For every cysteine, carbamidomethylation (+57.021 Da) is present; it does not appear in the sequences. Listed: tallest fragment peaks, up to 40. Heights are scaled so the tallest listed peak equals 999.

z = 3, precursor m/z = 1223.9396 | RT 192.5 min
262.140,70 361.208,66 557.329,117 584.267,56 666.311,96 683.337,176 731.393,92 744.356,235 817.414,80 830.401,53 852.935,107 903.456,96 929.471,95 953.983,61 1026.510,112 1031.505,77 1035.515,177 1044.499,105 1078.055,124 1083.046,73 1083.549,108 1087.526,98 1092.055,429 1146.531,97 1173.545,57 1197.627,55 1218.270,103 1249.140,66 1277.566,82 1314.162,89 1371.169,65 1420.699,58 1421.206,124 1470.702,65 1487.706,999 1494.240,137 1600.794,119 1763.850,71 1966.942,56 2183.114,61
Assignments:
262.14: y2
361.21: y3
557.33: y5
731.39: y7
1031.51: y10
1146.53: y11
1277.57: y12
1487.71: y14
744.36: y14²⁺
1600.79: y15
1763.85: y16
1087.53: y20²⁺
1249.14: y23²⁺
1371.17: y25²⁺
1420.70: y26²⁺
1494.24: y27²⁺
584.27: b5
683.34: b6
830.40: b7
929.47: b8
1044.50: b9
1173.55: b10
817.41: b14²⁺
852.94: b15²⁺
903.46: b16²⁺
953.98: b17²⁺
1035.52: b18²⁺
2183.11: b19
1092.06: b19²⁺
666.31: b6-NH3
1026.51: b18-H2O²⁺
1083.05: b19-H2O²⁺
1083.55: b19-NH3²⁺
1218.27: precursor-NH3³⁺
1421.21: y26²⁺ isotope
Ranked matches: {"(pyro)-QKTENVFVDEPLIHATTYIPLMDNADSSPVVDK": "firm"}
Elemental formula: C163H253N39O55S
Intensity explained: 92%
From protein: Kinectin (KTN1, Q86UP2)

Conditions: Source organism: Homo sapiens. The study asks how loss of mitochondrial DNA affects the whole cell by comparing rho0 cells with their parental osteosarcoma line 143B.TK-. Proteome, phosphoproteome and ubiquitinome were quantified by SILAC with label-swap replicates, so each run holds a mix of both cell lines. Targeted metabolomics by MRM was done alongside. The digest was prepared with trypsin. Precursor fragmentation: HCD.